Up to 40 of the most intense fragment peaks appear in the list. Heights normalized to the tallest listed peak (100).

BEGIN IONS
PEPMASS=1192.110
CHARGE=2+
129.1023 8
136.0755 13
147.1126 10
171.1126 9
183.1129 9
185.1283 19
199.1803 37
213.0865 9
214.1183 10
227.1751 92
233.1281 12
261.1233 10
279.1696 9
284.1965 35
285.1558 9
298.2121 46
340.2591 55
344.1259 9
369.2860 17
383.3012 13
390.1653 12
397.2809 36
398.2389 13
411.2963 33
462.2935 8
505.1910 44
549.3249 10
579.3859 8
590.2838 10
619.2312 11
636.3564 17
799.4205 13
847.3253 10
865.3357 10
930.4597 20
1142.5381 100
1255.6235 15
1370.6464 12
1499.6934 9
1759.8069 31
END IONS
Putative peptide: ILLAVNPYEDIPDMYSSTTIK [very strong]
Calculated monoisotopic mass: 2382.2029 Da
Share of listed intensity explained: 90%
Cleavages seen: 14 of 20
Residues the ladder does not order: V5-N6, P7-Y8, P12-D13, T18-I20
Peak annotations: 1142.54 y10, 227.18 b2, 340.26 b3, 298.21 LLA internal, 505.19 PYED internal, 199.18 a2, 397.28 LLAV internal, 284.20 LAV internal, 411.30 b4, 1759.81 y15, 930.46 y8, 185.13 LA internal, 636.36 y6, 1255.62 y11, 136.08 immonium Y, 383.30 a4, 398.24 LAVN internal, 799.42 y7, 390.17 PYE internal, 233.13 PY-CO internal, 1370.65 y12, 261.12 PY internal, 147.11 y1, 549.32 y5, 214.12 VN internal, 171.11 AV internal, 213.09 PD internal, 285.16 AVN internal, 1499.69 y13, 344.13 PDM internal, 129.10 y1-H2O, 462.29 y4

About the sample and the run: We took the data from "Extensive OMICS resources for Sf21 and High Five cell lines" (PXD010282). Species listed for the study: Spodoptera frugiperda and Trichoplusia ni. The sample: strain: Sf21; material: cells; extract: tryptic peptides, high pH reversed-phase prefractionated; method: MaxQuant Andromeda peak list, HCD FTMS. The protein sample was treated with trypsin for digestion. Note that fragments of known charge are reported as if singly charged.